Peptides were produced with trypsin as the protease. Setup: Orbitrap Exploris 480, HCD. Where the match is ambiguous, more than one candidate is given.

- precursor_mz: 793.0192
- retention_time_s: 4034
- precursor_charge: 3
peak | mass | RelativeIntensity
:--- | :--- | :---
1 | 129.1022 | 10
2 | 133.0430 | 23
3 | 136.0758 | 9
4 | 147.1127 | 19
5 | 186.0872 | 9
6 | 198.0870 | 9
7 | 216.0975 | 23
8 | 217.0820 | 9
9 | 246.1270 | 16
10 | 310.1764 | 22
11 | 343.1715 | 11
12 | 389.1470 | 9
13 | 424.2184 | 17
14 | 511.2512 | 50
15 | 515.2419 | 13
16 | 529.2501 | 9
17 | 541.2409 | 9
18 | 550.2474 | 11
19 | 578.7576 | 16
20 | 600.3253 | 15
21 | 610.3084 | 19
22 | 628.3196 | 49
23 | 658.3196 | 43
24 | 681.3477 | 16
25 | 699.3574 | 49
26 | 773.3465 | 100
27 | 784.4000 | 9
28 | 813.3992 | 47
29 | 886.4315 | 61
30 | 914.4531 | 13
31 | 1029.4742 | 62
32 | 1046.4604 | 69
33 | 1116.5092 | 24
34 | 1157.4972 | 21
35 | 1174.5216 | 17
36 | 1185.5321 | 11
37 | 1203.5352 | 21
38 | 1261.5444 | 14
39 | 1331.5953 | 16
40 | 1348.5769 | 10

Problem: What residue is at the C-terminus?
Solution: Lysine, symbol K.

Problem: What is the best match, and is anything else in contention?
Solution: EGRWVANTDSSQC[+57.0215]IDFSNYK, 99%

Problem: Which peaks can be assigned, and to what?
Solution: 129.10 = y1-H2O, 133.04 = immonium C(cam), 136.08 = immonium Y, 147.11 = y1, 186.09 = int(AN), 198.09 = int(NT-H2O), 216.10 = int(NT), 217.08 = int(TD), 310.18 = y2, 343.17 = b3, 389.15 = int(C[+57.0215]ID), 424.22 = y3, 511.25 = y4, 515.24 = b9^2+, 529.25 = b4, 550.25 = b10-NH3^2+, 578.76 = y9-H2O^2+, 600.33 = a5, 610.31 = b5-H2O, 628.32 = b5, 658.32 = y5, 681.35 = b6-H2O, 699.36 = b6, 773.35 = y6, 813.40 = b7, 886.43 = y7, 914.45 = b8, 1029.47 = b9, 1046.46 = y8, 1116.51 = b10, 1157.50 = y9-NH3, 1174.52 = y9, 1185.53 = b11-H2O, 1203.54 = b11, 1261.54 = y10, 1331.60 = b12, 1348.58 = y11

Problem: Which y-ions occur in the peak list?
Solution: y1, y2, y3, y4, y5, y6, y7, y8, y9, y10 and y11.

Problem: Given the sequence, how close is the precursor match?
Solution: The calculated m/z is 793.0220, so the error is -3.5 ppm.